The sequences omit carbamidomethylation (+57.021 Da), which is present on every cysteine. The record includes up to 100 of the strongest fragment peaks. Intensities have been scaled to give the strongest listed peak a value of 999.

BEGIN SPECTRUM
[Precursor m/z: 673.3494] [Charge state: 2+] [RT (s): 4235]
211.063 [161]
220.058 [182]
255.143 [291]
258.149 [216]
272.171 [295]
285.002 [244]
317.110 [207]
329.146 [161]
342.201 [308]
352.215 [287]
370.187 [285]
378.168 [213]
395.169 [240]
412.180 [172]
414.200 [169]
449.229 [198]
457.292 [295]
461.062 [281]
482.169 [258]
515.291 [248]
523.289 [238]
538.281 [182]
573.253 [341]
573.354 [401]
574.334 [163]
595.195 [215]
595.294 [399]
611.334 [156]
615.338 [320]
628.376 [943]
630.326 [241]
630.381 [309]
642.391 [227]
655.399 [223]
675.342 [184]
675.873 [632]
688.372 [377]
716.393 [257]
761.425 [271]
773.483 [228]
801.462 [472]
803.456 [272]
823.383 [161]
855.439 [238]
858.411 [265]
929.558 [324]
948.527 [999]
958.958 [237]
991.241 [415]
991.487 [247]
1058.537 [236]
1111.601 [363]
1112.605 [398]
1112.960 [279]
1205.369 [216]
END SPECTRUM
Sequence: AYYFLDWVLR
Conf.: 99%
Mods: none
Chemical formula: C68H92N14O15
Precursor error: -1.8 ppm
Cleavages seen: 5 of 9
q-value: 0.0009
Annotation: 573.354 y4; 688.372 y5; 801.462 y6; 948.527 y7; 1111.601 y8; 1112.605 y8 13C

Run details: Derived from Arabidopsis thaliana. Conditions of this sample: extract: IgG bead affinity purification, in-gel tryptic digest. Digestion protease: trypsin. Acquired on maXis.